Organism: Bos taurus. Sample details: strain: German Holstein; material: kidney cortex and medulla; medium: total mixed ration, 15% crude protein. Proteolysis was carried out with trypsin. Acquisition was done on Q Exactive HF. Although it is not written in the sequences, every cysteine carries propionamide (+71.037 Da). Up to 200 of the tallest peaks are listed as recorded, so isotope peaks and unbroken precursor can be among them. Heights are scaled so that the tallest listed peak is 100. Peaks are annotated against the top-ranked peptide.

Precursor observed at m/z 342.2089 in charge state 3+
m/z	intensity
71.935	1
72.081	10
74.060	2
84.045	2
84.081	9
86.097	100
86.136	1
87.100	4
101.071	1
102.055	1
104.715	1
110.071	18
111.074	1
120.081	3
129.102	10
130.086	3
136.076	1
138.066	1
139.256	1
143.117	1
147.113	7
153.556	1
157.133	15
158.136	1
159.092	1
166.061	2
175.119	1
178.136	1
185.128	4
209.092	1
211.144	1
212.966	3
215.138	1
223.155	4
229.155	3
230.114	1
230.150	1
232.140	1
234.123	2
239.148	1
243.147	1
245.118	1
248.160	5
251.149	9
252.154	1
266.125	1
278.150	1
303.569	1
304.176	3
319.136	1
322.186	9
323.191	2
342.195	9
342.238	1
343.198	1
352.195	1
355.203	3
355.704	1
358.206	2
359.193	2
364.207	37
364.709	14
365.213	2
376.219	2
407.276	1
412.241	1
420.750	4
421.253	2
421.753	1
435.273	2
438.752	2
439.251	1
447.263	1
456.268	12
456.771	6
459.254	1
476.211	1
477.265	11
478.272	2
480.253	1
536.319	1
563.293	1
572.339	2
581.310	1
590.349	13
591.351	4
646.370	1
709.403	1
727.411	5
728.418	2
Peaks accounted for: 74.060: y1++, 84.045: Imm-Q-NH3, 84.081: Imm-K-NH3, 86.097: Imm-L/I, 87.100: Imm-L/I isotope, 101.071: Imm-Q, 110.071: Imm-H, 111.074: Imm-H isotope, 129.102: y1-H2O, 130.086: y1-NH3, 147.113: y1, 157.133: a2, 158.136: a2 isotope, 185.128: b2, 215.138: int. LT, 223.155: int. LH-CO, 230.114: int. TQ, 230.150: y2-H2O, 248.160: y2, 251.149: int. LH, 252.154: int. LH isotope, 322.186: int. ALH, 323.191: int. ALH isotope, 343.198: int. LTQ, 352.195: int. HLT, 355.203: y6-H2O++, 355.704: y6-H2O++ isotope, 358.206: y3-H2O, 359.193: y3-NH3, 364.207: y6++, 364.709: y6++ isotope, 365.213: y6++ 2nd isotope, 376.219: y3, 407.276: a4, 412.241: y7-NH3++, 420.750: y7++, 421.253: y7++ isotope, 421.753: y7++ 2nd isotope, 435.273: b4, 447.263: y8-H2O++, 456.268: y8++, 456.771: y8++ isotope, 459.254: y4-H2O, 477.265: y4, 478.272: y4 isotope, 480.253: int. HLTQ, 572.339: y5-H2O, 590.349: y5, 591.351: y5 isotope, 709.403: y6-H2O, 727.411: y6, 728.418: y6 isotope
ID: IALHLTQTK
Est. probability: 99%
Error: -2.7 ppm; Matched intensity: 85%; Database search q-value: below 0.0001; Protein: RBP2 protein (RBP2, A7MBG1); Protein positions: 33-41; Measured neutral mass: 1023.605 Da